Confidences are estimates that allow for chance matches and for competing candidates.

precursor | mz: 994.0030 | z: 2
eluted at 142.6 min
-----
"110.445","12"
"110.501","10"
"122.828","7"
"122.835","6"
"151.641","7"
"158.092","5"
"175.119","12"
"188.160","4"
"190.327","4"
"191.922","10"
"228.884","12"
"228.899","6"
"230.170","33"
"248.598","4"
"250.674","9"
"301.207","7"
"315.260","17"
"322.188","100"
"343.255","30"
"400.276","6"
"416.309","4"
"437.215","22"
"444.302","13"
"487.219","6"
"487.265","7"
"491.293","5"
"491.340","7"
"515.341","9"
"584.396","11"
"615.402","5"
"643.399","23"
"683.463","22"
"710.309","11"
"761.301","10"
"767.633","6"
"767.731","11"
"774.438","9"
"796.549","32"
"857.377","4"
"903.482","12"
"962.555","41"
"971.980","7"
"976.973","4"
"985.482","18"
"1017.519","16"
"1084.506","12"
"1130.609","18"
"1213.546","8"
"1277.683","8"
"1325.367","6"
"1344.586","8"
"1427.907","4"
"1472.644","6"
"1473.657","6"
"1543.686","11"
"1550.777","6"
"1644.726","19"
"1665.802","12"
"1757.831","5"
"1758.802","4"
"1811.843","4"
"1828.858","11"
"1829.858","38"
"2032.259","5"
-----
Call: [+229.1629]-LTAQMENLFGTDDFR
ID confidence: high
Other contenders: none found
PTMs: a TMT 6/10/11-plex tag on the N-terminus
Precursor error: +9.8 ppm
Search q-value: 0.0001
Source protein: Tyrosine--tRNA ligase (tyrS, A0AAP8J0Z0)
Position in protein: 107-121
Taxon: Lacticaseibacillus rhamnosus
Stretches of unproven order: G10-D12
Marked peaks:
158.092  y1-NH3
175.119  y1
230.170  intact tag
315.260  a1
322.188  y2
343.255  b1
416.309  a2
437.215  y3
444.302  b2
515.341  b3
615.402  a4
643.399  b4
710.309  y6
774.438  b5
857.377  y7
903.482  b6
985.482  prec-NH3(2+)
1017.519  b7
1084.506  y9
1130.609  b8
1213.546  y10
1277.683  b9
1344.586  y11
1472.644  y12
1473.657  y12 M+1
1543.686  y13
1550.777  b12
1644.726  y14
1665.802  b13

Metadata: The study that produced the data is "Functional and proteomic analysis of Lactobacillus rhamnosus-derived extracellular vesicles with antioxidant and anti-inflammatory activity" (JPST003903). Species of origin: Lacticaseibacillus rhamnosus. Conditions of this sample: strain: BS-Pro-8 (KCTC 15876BP); material: bacterial vesicles (extracellular vesicles and cell-derived vesicles, pooled); method: TMT 6-plex, nano-LC C18, Orbitrap Exploris 480; tmt channels: extracellular vesicles and cell-derived vesicles. Proteolysis: trypsin. The technique used to fragment the peptides was HCD.